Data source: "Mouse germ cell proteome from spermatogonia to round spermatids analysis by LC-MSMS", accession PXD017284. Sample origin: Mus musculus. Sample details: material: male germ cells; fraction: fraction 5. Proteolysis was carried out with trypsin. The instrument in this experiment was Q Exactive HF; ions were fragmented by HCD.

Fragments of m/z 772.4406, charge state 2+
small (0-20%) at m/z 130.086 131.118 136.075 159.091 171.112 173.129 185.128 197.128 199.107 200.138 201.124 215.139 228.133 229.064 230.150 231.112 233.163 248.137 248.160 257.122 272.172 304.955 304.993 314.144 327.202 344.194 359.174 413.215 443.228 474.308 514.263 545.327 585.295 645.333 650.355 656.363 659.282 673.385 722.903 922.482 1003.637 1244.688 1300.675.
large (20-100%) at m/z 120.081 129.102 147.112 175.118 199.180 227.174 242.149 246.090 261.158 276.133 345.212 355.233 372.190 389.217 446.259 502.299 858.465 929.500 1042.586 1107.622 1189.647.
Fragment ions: y(1) +K at 147.112 | y(2) +T at 248.160 | y(3) +P at 345.212 | y(4) +T at 446.259 | y(5) +V at 545.327 | y(6) +Q at 673.385 | y(8) +GQ at 858.465 | y(9) +A at 929.500 | y(10) +L at 1042.586 | y(11) +F at 1189.647 | b(2) +LL at 227.174 | b(3) +Q at 355.233 | b(4) +F at 502.299 | y(1)-H2O at 129.102 | y(1)-NH3 at 130.086 | y(2)-H2O at 230.150 | y(3)-H2O at 327.202 | y(6)-NH3 at 656.363 | y(12)-NH3 at 1300.675 | y(12)-H2O++ at 650.355 | a(2) at 199.180 | a(4) at 474.308 | int TP-CO at 171.112 | int VT-CO at 173.129 | int LA at 185.128 | int TP at 199.107 | int QV-CO at 200.138 | int VT at 201.124 | int QV at 228.133 | int FL-CO at 233.163 | int LQ at 242.149 | int QF-CO at 248.137 | int QQ at 257.122 | int FL at 261.158 | int QF at 276.133 | int GQQ at 314.144 | int LQF at 389.217 | int GQQV at 413.215 | imm(F) at 120.081
Call: LLQFLAGQQVTPTK - 99%
Modifications: none | Formula: C71H118N18O20 | Theoretical neutral mass: 1542.8770 Da | Precursor error: -6.7 ppm | Share of listed intensity explained: 78% | Backbone bonds with an ion: 11 of 13 | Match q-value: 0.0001 | From protein: Checkpoint protein HUS1 (Hus1, Q8BQY8) | Organism: Mus musculus